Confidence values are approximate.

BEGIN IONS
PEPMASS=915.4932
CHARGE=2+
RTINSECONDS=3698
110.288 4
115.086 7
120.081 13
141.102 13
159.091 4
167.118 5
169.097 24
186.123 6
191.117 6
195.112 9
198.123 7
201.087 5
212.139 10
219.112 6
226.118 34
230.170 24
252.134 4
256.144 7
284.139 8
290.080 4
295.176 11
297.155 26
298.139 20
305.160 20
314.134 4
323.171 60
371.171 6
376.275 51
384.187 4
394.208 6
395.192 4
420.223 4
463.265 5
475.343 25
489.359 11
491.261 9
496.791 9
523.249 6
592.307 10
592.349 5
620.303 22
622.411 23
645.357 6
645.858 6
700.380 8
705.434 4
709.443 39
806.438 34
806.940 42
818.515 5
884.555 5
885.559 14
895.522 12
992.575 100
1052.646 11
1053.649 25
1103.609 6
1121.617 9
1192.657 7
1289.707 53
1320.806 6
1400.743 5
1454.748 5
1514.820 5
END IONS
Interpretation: FAPPQPAEPWSFVK(tmt) (high)
Elemental formula: C87[13C]4H129N18[15N]O21; Monoisotopic mass: 1828.9715 Da; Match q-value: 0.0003
Peak identities: imm F at 120.081; int AP-CO at 141.102; imm W at 159.091; int PP-CO at 167.118; int AP at 169.097; a2 at 191.117; int PP at 195.112; int PQ-CO at 198.123; int AE at 201.087; b2 at 219.112; int PQ at 226.118; intact tag at 230.170; int PW-CO at 256.144; int PW at 284.139; int QPA at 297.155; int PAE at 298.139; int PPQ at 323.171; int PWS at 371.171; y1 at 376.275; int APPQ at 394.208; int PAEP at 395.192; int PPQP at 420.223; y2 at 475.343; int PPQPA at 491.261; int PQPAE at 523.249; int PPQPAE at 620.303; y3 at 622.411; y9++ at 645.357; y9++ iso1 at 645.858; y10-H2O++ at 700.380; y4 at 709.443; y12++ at 806.438; y12++ iso1 at 806.940; y5 at 895.522; y6 at 992.575; y7-H2O at 1103.609; y7 at 1121.617; y8 at 1192.657; y9 at 1289.707; y10-NH3 at 1400.743; y11 at 1514.820

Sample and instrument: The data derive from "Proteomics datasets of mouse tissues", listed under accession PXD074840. The sample originates from Mus musculus. The sample was digested using trypsin. Fragmentation: HCD; instrument: Orbitrap Exploris 240.